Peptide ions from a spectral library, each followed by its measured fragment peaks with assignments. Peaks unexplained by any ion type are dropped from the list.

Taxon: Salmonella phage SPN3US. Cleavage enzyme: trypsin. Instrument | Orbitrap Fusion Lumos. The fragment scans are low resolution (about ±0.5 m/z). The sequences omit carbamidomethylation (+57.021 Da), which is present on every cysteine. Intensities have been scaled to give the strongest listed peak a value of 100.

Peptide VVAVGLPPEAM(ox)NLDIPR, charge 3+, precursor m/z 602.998
157.1 9 y1-H2O
171.2 48 a2
175.2 13 y1
199.2 43 b2
270.2 28 b3
272.2 25 y2
341.3 18 a4
369.2 9 b4
385.3 27 y3
500.3 20 y4
539.4 14 b6
586.3 23 y10²⁺
613.5 8 y5
635.0 100 y11²⁺
727.5 14 y6
945.5 7 y8
Estimated confidence: near certain

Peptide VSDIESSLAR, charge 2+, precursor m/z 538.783
157.2 24 y1-H2O
159.2 31 a2
169.1 7 b2-H2O
175.2 20 y1
187.2 30 b2
229.2 12 y2-NH3
246.3 6 y2
284.2 24 b3-H2O
302.2 40 b3
359.3 6 y3
387.3 12 a4
446.3 13 y4
529.9 17 parent-H2O²⁺
533.3 58 y5
644.4 12 y6-H2O
662.4 100 y6
663.3 9 y6 isotope
775.5 37 y7
890.5 62 y8
891.5 8 y8 isotope
959.5 8 y9-H2O
977.5 60 y9
978.5 7 y9 isotope
Estimated confidence: near certain

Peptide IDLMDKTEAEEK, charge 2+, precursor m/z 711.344
129.1 26 y1-H2O
147.2 26 y1
201.1 29 a2
229.2 36 b2
258.1 24 y2-H2O
259.1 27 y2-NH3
276.1 100 y2
342.2 26 b3
475.2 13 y8²⁺
476.2 16 y4
540.8 19 y9²⁺
597.3 38 y10²⁺
605.3 12 y5
654.8 27 y11²⁺
702.4 20 parent-H2O²⁺
706.3 19 y6
834.5 16 y7
949.4 32 y8
1080.5 20 y9
1146.6 56 b10
Estimated confidence: near certain